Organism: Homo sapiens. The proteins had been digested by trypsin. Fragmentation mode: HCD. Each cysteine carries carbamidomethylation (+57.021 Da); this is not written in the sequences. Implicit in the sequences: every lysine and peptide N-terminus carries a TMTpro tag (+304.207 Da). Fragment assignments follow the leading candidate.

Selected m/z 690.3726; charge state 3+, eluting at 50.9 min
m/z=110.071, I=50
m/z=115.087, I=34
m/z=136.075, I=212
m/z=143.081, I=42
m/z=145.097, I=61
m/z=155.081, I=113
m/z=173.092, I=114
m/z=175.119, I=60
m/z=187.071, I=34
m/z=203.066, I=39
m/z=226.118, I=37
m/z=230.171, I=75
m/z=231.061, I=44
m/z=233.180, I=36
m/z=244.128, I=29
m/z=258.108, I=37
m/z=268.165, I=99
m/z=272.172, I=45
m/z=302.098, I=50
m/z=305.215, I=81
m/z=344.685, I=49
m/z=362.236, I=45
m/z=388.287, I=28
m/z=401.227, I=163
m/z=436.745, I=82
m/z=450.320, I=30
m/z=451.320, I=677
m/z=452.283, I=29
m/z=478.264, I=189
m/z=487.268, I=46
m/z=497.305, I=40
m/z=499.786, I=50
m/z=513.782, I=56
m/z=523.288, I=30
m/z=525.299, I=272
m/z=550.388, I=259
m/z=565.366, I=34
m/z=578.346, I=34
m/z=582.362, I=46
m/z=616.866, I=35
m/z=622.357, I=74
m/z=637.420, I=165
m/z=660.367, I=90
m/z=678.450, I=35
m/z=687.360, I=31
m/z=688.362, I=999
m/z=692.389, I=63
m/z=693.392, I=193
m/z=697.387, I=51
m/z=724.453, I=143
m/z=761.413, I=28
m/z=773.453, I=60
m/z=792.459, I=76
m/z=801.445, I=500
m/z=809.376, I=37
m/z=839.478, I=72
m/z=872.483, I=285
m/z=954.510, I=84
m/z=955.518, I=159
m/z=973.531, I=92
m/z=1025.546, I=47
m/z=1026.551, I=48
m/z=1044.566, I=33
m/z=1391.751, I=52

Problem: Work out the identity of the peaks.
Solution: 115.087 [int. AA-CO]; 136.075 [immonium Y]; 143.081 [int. AA]; 145.097 [int. AT-CO]; 155.081 [int. AT-H2O]; 173.092 [int. AT]; 187.071 [int. AD]; 203.066 [int. DS]; 226.118 [int. ATA-H2O]; 231.061 [int. DD]; 244.128 [int. ATA]; 258.108 [int. AAD]; 302.098 [int. ADD]; 305.215 [whole tag]; 362.236 [b1]; 451.320 [y1]; 497.305 [a2]; 525.299 [b2]; 550.388 [y2]; 637.420 [y3]; 660.367 [a3]; 688.362 [b3]; 724.453 [y4]; 773.453 [a4]; 801.445 [b4]; 839.478 [y5]; 872.483 [b5]; 954.510 [y6]; 955.518 [b6-H2O]; 973.531 [b6]; 1025.546 [y7]; 1026.551 [b7-H2O]; 1044.566 [b7]

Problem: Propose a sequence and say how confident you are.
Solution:
1) GYYLATAADDSSVK (secure, 99%)

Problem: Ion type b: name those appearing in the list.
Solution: b1, b2, b3, b4, b5, b6 and b7.

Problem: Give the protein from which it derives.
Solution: Pre-mRNA-processing factor 19 (PRPF19, Q9UMS4), residues 404 to 417.

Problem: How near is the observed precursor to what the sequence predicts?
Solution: Compared with the calculated m/z (690.3731), the error amounts to -0.7 ppm.

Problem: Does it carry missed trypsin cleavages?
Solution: Missed cleavages: none.